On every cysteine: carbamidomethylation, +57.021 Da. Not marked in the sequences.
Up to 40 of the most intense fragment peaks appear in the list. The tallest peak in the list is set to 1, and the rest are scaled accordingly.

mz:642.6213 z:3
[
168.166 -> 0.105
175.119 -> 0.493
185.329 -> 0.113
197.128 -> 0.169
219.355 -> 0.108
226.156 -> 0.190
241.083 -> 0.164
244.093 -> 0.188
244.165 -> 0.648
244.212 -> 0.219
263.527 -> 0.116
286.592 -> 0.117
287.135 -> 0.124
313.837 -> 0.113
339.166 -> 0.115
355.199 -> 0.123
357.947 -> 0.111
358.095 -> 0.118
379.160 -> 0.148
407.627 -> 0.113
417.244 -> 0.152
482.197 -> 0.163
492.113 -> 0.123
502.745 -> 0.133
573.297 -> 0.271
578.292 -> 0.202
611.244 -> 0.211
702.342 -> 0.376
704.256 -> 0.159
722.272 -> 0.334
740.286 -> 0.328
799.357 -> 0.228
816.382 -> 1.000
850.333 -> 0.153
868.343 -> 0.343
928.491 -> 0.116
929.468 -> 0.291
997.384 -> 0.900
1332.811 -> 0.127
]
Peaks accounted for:
244.165 y2
573.297 y5
702.342 y6
816.382 y7
929.468 y8
482.197 b4
611.244 b5
740.286 b6
868.343 b7
997.384 b8
226.156 y2-H2O
355.199 y3-NH3
799.357 y7-NH3
722.272 b6-H2O
850.333 b7-H2O
244.093 NE internal
Best hit: ESHQEEQEINENSQPK
Posterior probability: 99%
Mods: none; Chemical formula: C77H120N24O34; Precursor mass error: +1.1 ppm; Explained intensity: 62%; Bonds covered: 9 of 15; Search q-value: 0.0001; Source protein: GPI transamidase component PIG-T (EHI_001830, C4M5J7); Precursor neutral mass: 1924.842 Da

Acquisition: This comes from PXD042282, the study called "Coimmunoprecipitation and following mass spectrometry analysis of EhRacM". The sample comes from Entamoeba histolytica HM-1:IMSS. The digesting enzyme was trypsin. The measurements were made on Orbitrap Fusion Lumos.